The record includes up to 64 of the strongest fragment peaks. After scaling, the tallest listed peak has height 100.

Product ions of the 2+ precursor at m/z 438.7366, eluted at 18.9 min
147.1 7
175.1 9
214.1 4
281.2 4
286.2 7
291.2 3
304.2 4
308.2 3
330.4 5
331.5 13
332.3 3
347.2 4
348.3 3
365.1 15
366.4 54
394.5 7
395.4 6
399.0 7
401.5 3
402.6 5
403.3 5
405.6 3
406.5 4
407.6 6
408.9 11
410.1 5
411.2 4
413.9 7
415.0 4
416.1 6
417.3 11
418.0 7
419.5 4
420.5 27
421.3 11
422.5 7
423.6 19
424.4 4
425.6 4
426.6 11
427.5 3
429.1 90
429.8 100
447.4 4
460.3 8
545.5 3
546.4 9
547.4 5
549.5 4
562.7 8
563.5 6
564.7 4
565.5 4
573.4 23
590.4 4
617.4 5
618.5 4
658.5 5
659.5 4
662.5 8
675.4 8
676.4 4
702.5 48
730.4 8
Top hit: SSELQ[Deamidated]AIK - firm, 98%
Modified residues: deamidation on Q5; Chemical formula: C37H65N9O15; Monoisotopic mass: 875.4600 Da; Mass error: -1.6 ppm; Explained intensity: 34%; Bond coverage: 6 of 7; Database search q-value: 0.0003; From protein: RNA-binding protein Raly (RALY, Q9UKM9); Residues: 184-191; Precursor neutral mass: 875.459 Da; Order taken from the database: none
Interpreted peaks:
175.1 → b2
286.2 → b3-H2O
304.2 → b3
417.3 → b4
429.8 → parent-H2O++
460.3 → y4
546.4 → b5
573.4 → y5
617.4 → b6
702.5 → y6
730.4 → b7

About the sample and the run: The sample material stems from Homo sapiens. Sample conditions: strain: HEK293T; material: cells; treatment: bait: MALAT1-targeting guide RNA; method: CARPID proximity labelling, LC-MS/MS. Proteolysis: trypsin. Fragment m/z values are accurate only to about 0.5.